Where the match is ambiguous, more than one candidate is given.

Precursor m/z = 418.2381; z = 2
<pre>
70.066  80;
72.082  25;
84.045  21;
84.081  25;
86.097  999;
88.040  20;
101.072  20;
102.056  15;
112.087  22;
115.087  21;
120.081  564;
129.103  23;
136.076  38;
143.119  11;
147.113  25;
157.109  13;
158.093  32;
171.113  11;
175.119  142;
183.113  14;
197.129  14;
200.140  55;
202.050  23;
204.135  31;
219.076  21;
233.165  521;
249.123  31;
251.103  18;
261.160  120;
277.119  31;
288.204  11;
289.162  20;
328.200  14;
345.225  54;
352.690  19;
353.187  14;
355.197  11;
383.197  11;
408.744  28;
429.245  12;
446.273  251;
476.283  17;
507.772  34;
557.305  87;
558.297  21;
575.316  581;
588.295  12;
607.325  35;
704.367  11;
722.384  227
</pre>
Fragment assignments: 84.045 is imm. E-H2O; 86.097 is imm. L/I; 102.056 is imm. E; 112.087 is imm. R-NH3; 120.081 is imm. F; 143.119 is int. GL-CO; 157.109 is y(1)-H2O; 158.093 is y(1)-NH3; 171.113 is int. GL; 175.119 is y(1); 233.165 is a(2); 249.123 is int. FE-CO; 261.160 is b(2); 277.119 is int. FE; 288.204 is y(2); 328.200 is y(3)-NH3; 345.225 is y(3); 352.690 is y(6)-H2O++; 353.187 is y(6)-NH3++; 429.245 is y(4)-NH3; 446.273 is y(4); 557.305 is y(5)-H2O; 575.316 is y(5); 704.367 is y(6)-H2O; 722.384 is y(6)
Peptide: LFETGLR (prob. 99%)
Molecular formula: C38H62N10O11
Theoretical neutral mass: 834.4600 Da
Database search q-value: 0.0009
Source protein: Phenylalanine--tRNA ligase beta subunit (pheT, Q7N3Q1)
Taxon: Photorhabdus laumondii
Measured neutral mass: 834.462 Da

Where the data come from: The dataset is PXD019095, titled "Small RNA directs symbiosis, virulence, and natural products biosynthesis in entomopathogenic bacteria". The sample under study is from Photorhabdus laumondii. Peptides were produced with trypsin as the protease. Instrument used: Q Exactive.